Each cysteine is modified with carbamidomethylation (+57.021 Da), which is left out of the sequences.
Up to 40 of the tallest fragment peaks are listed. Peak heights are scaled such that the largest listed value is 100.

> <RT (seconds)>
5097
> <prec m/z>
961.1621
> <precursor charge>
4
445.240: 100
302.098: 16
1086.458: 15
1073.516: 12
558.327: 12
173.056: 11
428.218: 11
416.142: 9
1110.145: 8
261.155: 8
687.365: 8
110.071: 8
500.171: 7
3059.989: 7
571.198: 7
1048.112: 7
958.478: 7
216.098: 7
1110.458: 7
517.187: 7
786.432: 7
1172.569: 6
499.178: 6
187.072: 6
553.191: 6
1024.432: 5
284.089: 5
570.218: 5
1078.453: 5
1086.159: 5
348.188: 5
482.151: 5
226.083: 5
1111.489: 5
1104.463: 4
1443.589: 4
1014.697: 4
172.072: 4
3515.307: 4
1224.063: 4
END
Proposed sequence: N[Deamidated]GENTANGEENGAHTIANNHTDM[Oxidation]MEVDGDVEIPSNK (possible); N[Deamidated]GENTANGEENGAHTIANNHTDMM[Oxidation]EVDGDVEIPSNK (unlikely)
Too few site-determining ions to place the modification firmly.
Protein match: F-box-like/WD repeat-containing protein TBL1XR1 (Tbl1xr1, Q8BHJ5)
Identified fragments for the leading candidate:
  261.155 y_2
  348.188 y_3
  445.240 y_4
  558.327 y_5
  687.365 y_6
  786.432 y_7
  958.478 y_9
  1073.516 y_10
  1172.569 y_11
  173.056 b_2
  302.098 b_3
  416.142 b_4
  517.187 b_5
  428.218 y_4-17
  284.089 b_3-18
  499.178 b_5-18
  500.171 b_5-17
  570.218 b_6-18
  571.198 b_6-17
  172.072 internal NG
  187.072 internal GE
  216.098 internal NT
  110.071 imm(H)

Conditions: Organism: Mus musculus. Conditions of this sample: strain: Flp-In T-REx 293; material: cells; genotype: TBLR1 knockout; treatment: bait: wild-type TBLR1-mCherry. The protein sample was treated with trypsin for digestion. The experiment used HCD for fragmentation.